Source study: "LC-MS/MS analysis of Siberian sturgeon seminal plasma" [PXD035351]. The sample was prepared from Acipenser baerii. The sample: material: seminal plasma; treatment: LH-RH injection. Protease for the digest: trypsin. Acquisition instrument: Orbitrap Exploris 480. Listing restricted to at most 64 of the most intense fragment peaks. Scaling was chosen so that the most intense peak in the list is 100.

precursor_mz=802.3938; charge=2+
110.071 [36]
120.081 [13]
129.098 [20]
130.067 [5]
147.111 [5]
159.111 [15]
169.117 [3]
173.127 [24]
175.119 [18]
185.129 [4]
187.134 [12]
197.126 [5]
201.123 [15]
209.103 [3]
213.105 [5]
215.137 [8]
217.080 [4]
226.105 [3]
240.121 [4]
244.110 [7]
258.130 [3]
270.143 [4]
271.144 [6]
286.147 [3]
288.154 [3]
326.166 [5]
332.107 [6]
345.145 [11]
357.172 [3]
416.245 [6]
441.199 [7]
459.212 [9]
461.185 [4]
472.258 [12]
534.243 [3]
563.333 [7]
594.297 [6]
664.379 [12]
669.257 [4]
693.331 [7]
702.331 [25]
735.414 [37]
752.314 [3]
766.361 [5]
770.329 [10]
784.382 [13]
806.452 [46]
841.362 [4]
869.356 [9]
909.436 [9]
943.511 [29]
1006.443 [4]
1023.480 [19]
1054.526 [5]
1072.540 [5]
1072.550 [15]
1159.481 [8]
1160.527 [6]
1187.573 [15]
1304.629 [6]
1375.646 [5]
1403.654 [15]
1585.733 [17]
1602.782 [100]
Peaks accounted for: 175.119 [y1], 563.333 [y4], 664.379 [y5], 735.414 [y6], 806.452 [y7], 943.511 [y8], 472.258 [y8++], 1072.550 [y9], 1187.573 [y10], 594.297 [y10++], 1403.654 [y12], 702.331 [y12++], 201.123 [b2], 288.154 [b3], 869.356 [b8], 693.331 [y12-H2O++], 270.143 [b3-H2O], 173.127 [a2], 209.103 [int. HA], 217.080 [int. SE], 332.107 [int. SED], 110.071 [immonium H], 120.081 [immonium F]
Best candidate: SLSEDEHAATFLQR
Certainty: 99%
Chemical formula: C68H106N20O25 | Residues whose order the peaks leave open: S1-L2, F11-Q13